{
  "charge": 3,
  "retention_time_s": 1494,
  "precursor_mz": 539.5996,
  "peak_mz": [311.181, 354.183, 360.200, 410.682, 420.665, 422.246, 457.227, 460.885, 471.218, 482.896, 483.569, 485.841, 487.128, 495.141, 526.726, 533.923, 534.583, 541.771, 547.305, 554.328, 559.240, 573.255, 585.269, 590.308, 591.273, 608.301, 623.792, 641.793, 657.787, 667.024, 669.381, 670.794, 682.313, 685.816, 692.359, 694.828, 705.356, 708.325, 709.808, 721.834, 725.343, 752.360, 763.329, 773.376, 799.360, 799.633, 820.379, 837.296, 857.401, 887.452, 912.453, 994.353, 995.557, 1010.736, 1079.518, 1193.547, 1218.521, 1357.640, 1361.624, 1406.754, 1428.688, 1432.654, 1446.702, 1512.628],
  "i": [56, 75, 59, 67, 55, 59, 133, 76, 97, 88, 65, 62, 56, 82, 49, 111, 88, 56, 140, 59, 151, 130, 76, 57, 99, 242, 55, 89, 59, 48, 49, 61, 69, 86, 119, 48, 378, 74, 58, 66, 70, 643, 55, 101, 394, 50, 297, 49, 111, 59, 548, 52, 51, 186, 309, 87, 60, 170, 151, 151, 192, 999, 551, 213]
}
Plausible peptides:
- LGPRPFEDPADFQK, 0.99
Mods: none
Formula: C74H109N19O22
Calculated monoisotopic mass: 1615.7995 Da
Mass error: -13.9 ppm
Explained intensity: 36%
Backbone bonds with an ion: 7 of 13
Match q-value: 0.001
Observed mass: 1615.777 Da
Fragment assignments:
752.360 → y13^2
1446.702 → y12
912.453 → b8
705.356 → y6
820.379 → y7
608.301 → y5
1428.688 → y12-H2O
533.923 → parent-NH3^3
591.273 → y5-NH3
1193.547 → y10
422.246 → y3
311.181 → int(GPR)

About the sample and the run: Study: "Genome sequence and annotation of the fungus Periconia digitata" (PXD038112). The origin of the sample is Periconia digitata. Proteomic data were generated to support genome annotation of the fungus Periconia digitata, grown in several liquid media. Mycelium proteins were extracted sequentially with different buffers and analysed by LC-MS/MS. Sample details: strain: Y3 (CNCM I-4278); material: mycelium. Protein digestion was performed with trypsin. Instrument for these spectra: timsTOF Pro.